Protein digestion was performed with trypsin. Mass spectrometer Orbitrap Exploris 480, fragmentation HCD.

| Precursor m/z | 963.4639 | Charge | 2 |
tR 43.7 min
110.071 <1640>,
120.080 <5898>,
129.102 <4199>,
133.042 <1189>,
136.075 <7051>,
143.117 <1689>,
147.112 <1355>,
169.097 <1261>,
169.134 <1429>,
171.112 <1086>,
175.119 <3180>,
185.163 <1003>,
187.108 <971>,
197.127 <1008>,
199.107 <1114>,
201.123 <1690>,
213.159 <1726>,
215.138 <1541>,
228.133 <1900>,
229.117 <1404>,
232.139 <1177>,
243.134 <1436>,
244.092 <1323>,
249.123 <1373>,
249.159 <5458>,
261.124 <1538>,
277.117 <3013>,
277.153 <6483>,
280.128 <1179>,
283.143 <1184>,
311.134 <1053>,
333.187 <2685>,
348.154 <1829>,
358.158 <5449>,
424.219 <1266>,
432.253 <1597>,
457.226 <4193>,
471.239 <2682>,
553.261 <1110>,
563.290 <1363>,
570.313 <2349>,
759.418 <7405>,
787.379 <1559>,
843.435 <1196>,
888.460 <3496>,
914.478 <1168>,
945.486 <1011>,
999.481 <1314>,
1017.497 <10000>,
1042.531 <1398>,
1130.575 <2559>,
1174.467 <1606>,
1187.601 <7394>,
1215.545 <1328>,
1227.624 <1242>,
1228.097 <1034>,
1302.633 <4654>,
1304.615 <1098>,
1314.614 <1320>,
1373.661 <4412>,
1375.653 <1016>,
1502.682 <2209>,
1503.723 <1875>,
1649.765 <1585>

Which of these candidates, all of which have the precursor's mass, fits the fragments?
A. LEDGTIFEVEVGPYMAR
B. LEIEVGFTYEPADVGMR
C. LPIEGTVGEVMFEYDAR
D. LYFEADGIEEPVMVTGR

D, LYFEADGIEEPVMVTGR. Matched fragment ions of the b and y series: 3 for A, 2 for B, 1 for C and 16 for D.

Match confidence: 99%
Fragment matches: 1017.50 y9; 759.42 y7; 1187.60 y11; 136.08 imm(Y); 277.15 b2; 120.08 imm(F); 249.16 a2; 1302.63 y12; 1373.66 y13; 888.46 y8; 175.12 y1; 277.12 internal-FE; 333.19 y3; 1130.58 y10; 1502.68 y14; 348.15 internal-FEA; 201.12 internal-VT; 143.12 internal-GI-CO; 432.25 y4; 1649.77 y15; 215.14 internal-IE-CO; 243.13 internal-IE; 169.13 internal-PV-CO; 249.12 internal-FE-CO; 563.29 y5; 244.09 internal-ADG; 999.48 y9-H2O; 424.22 b3; 283.14 internal-YF-CO; 232.14 y2; 553.26 b4; 171.11 internal-GI; 311.13 internal-YF; 197.13 internal-PV